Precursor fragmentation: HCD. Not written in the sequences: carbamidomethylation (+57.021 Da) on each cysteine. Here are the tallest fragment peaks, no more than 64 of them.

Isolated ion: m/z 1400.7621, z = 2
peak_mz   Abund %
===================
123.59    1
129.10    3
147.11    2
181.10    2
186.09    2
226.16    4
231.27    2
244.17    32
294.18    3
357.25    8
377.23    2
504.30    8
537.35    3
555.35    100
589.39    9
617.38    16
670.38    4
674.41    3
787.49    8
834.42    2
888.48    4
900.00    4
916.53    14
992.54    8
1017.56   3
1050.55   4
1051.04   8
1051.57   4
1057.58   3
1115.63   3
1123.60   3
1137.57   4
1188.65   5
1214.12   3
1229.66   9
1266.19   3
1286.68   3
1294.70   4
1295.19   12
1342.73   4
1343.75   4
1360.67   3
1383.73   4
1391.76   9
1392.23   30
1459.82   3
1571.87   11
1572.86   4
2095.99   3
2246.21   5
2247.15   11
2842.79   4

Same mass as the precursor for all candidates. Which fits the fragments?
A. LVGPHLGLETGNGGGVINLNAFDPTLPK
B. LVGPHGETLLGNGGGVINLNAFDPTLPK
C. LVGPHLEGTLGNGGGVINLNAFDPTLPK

The answer is LVGPHLGLETGNGGGVINLNAFDPTLPK, option A. Matching the b and y ions to the spectrum gives 20 for A, 17 for B and 18 for C.

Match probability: 99%
Assignments:
555.35: y5
244.17: y2
1392.23: parent-NH3^2+
617.38: b6
916.53: b9
1295.19: y26^2+ iso1
1571.87: b17
589.39: a6
1391.76: parent-H2O^2+
1229.66: y11
504.30: b5
357.25: y3
992.54: b21^2+
787.49: b8
2246.21: b23
1188.65: b12
888.48: y8
1294.70: y26^2+
900.00: b19^2+
226.16: y2-H2O
670.38: y6
1342.73: y12
1266.19: y25^2+
1214.12: b25-NH3^2+
537.35: y5-H2O
1057.58: b22-NH3^2+
1115.63: y10
129.10: y1-H2O
1123.60: b23^2+
674.41: b7
147.11: y1
186.09: internal-NA